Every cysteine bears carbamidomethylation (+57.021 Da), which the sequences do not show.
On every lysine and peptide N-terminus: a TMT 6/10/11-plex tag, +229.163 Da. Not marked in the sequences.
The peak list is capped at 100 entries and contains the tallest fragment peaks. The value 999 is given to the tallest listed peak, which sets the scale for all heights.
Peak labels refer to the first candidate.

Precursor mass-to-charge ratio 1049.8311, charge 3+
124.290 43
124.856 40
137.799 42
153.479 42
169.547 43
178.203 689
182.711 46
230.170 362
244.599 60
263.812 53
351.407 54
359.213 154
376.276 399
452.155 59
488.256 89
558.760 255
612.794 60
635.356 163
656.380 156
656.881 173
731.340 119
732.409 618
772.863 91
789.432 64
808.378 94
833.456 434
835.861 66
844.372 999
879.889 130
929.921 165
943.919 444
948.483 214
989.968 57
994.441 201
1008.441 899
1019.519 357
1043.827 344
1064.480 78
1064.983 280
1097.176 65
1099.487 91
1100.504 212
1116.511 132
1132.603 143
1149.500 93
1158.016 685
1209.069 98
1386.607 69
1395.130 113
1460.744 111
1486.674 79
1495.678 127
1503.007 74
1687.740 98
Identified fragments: y1 376.276, y4 635.356, y5 732.409, y6 833.456, y7 948.483, y8 1019.519, y9 1132.603, y12 1460.744, y20++ 1209.069, y24++ 1395.130, b1 359.213, b2 488.256, b5 731.340, b8 1116.511, b8++ 558.760, b13 1687.740, b13++ 844.372, b14++ 879.889, b15++ 943.919, b16++ 1008.441, b17++ 1064.983, b18++ 1100.504, b19++ 1158.016, b24++ 1386.607, b8-NH3 1099.487, b13-NH3++ 835.861, b19-NH3++ 1149.500, precursor-H2O+++ 1043.827, tag ion 230.170
Call: EEGGENRDQAQEDAQEIADTPSGDK
Probability correct: 99%
Monoisotopic mass: 3146.4642 Da | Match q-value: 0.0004 | Protein match: Annexin (Anxa6, F8WIT2) | Organism: Mus musculus

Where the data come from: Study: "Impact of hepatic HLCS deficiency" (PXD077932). organism=Mus musculus. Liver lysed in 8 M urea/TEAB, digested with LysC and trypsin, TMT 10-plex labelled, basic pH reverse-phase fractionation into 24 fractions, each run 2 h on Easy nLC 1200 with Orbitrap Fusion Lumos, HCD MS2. Sample conditions: run type: fraction series; material: liver; genotype: Hlcs floxed; time: 24 h fasted; tmt mix: eGFP-injected control and iCre-injected Hlcs liver knockout; fraction: 20. The digestion used trypsin. Run on Orbitrap Fusion Lumos, fragmented with HCD.